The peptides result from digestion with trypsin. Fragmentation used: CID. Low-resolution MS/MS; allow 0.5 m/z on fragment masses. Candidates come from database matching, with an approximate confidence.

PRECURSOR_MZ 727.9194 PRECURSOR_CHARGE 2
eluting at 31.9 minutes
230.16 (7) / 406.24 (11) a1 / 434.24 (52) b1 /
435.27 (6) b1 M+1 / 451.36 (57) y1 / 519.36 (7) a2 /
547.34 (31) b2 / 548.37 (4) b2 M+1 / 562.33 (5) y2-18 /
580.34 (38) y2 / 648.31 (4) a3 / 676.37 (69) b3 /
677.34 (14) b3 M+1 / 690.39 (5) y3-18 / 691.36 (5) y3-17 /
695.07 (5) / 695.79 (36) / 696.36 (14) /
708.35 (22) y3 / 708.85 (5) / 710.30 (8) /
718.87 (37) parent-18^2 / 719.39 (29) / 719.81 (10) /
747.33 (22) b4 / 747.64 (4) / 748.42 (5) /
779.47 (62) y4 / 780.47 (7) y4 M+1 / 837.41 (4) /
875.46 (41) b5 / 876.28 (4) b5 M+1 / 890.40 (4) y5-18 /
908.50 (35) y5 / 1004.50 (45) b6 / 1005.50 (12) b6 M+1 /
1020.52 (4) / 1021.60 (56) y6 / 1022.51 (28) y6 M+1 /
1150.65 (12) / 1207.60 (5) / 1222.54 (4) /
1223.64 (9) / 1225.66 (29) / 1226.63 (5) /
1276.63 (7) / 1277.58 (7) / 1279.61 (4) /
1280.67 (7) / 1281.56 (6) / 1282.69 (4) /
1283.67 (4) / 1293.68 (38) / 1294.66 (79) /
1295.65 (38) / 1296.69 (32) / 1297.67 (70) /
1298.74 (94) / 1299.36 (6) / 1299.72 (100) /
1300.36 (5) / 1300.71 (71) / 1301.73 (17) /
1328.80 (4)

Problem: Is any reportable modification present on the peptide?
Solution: Yes, namely a TMTpro tag on the N-terminus and a TMTpro tag on K7.

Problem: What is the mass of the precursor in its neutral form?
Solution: The expression (m/z − 1.00728) × 2 evaluates to 1453.824 Da.

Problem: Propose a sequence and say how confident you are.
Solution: (tmtpro)-ELEAQEK(tmtpro) (probable)

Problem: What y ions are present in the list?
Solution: y1, y2, y3, y4, y5 and y6.

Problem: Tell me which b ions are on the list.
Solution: b1, b2, b3, b4, b5 and b6.